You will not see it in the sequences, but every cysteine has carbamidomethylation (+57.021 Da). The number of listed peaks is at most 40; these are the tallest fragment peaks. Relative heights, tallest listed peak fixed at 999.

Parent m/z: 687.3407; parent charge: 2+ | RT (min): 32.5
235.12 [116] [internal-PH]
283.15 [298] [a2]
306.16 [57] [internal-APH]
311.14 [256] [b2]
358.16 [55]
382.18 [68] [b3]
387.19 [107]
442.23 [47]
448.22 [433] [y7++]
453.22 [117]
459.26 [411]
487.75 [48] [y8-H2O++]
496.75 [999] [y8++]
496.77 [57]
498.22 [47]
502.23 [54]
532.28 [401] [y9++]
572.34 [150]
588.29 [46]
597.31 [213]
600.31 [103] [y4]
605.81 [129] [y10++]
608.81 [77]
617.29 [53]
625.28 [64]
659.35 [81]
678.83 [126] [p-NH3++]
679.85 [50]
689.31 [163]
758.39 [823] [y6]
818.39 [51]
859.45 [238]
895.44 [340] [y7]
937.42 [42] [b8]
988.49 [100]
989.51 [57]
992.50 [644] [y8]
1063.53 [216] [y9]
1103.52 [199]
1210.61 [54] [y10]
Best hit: YFAPHASYYVR
Chance of being right: 99%
Modified residues: none | Precursor error: +7.6 ppm | Share of listed intensity explained: 68% | Bond coverage: 7 of 10 | Order taken from the database: A6-S7, Y9-R11

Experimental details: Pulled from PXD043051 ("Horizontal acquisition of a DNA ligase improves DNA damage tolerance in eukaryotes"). Source organism: Adineta vaga. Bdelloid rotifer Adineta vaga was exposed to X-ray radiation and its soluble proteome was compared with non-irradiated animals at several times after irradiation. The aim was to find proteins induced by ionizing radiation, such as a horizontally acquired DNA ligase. Recorded for this sample: material: whole animal soluble protein extract. The protease used was trypsin. Instrument | timsTOF Pro.